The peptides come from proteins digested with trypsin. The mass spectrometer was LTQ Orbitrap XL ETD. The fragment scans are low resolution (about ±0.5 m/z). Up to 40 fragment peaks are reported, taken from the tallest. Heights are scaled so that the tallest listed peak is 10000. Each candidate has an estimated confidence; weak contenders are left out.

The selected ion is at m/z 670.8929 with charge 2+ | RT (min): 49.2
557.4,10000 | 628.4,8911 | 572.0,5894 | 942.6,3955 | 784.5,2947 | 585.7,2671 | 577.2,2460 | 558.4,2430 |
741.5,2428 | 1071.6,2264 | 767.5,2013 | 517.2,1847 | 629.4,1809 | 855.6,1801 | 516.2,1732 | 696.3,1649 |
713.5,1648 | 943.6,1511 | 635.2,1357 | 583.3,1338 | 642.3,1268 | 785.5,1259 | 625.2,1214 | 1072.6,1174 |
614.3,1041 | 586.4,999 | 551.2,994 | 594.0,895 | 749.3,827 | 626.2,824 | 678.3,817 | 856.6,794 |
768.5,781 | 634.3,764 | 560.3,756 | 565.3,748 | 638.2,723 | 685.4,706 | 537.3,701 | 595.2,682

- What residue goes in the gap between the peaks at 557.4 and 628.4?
  They sit 71.0 apart, and that matches alanine (A) (residue mass 71.0).

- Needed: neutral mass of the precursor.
  It comes to 1339.771 Da, via (m/z − 1.00728) × 2.

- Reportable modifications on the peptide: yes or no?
  Negative.

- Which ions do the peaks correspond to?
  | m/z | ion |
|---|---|
| 557.4 | y5 |
| 558.4 | y5 M+1 |
| 583.3 | b6-NH3 |
| 628.4 | y6 |
| 629.4 | y6 M+1 |
| 685.4 | a7 |
| 696.3 | b7-NH3 |
| 713.5 | b7 |
| 741.5 | y7 |
| 767.5 | b8-NH3 |
| 768.5 | b8-NH3 M+1 |
| 784.5 | b8 |
| 785.5 | b8 M+1 |
| 855.6 | y8 |
| 856.6 | y8 M+1 |
| 942.6 | y9 |
| 943.6 | y9 M+1 |
| 1071.6 | y10 |
| 1072.6 | y10 M+1 |

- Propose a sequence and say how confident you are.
  VAVESNLAPSLLK (confident)

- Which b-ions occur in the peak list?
  b7 and b8.

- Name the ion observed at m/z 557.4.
  m/z 557.4 is assigned as y5, that is, the last 5 residues (PSLLK), charge 1+.

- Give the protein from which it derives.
  Delta-1-pyrroline-5-carboxylate synthase (TCDM_02659, V5B5L8), residues 363 to 375.

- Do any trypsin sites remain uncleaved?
  No site was missed.